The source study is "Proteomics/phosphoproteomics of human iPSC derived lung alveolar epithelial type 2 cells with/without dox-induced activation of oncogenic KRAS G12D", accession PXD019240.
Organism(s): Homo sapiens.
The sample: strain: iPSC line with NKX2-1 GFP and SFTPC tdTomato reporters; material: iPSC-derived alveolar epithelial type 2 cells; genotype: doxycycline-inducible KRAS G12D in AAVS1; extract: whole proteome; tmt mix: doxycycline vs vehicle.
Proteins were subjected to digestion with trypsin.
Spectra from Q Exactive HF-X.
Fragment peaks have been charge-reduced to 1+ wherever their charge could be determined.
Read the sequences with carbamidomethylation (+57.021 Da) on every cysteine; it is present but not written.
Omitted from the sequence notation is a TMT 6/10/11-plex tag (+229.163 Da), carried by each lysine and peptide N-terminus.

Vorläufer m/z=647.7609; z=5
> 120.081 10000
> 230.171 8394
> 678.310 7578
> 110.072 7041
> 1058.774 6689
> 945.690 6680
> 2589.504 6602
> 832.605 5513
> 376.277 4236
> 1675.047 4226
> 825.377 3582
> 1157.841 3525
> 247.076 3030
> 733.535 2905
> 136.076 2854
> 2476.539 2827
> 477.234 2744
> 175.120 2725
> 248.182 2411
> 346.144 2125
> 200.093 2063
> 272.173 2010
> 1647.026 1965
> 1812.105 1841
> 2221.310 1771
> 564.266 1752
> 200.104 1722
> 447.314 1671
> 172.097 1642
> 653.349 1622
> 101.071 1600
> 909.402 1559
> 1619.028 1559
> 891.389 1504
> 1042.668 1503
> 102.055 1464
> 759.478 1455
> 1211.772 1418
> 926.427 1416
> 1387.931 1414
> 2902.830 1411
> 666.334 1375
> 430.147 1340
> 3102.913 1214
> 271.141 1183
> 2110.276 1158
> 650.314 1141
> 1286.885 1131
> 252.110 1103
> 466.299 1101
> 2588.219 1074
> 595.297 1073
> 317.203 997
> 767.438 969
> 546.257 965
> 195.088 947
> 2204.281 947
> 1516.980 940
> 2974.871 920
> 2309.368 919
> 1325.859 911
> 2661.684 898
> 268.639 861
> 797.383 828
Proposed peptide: SCSNFTAQALNHGTETEVLLVKK
Match confidence: 0.99
Also possible: none in contention
Mods: only the fixed ones
Theoretical neutral mass: 3233.7687 Da
Explained intensity: 64%
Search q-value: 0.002
Taxon: Homo sapiens
Observed mass: 3233.768 Da
Residues the ladder does not order: A7-Q8, A9-N11, G13-T14
Annotated peaks: 101.071 is imm(Q), 102.055 is imm(E), 110.072 is imm(H), 120.081 is imm(F), 195.088 is HG internal, 200.104 is AQ internal, 230.171 is intact tag, 252.110 is NH internal, 271.141 is AQA internal, 317.203 is b1, 376.277 is y1, 477.234 is b2, 546.257 is b3-H2O, 564.266 is b3, 650.314 is a4, 678.310 is b4, 733.535 is y2, 797.383 is a5, 825.377 is b5, 832.605 is y3, 909.402 is b6-NH3, 926.427 is b6, 945.690 is y4, 1058.774 is y5, 1157.841 is y6, 1286.885 is y7, 1387.931 is y8, 1516.980 is y9, 1675.047 is y11, 1812.105 is y12, 2110.276 is y15, 2221.310 is y16-NH3, 2309.368 is y17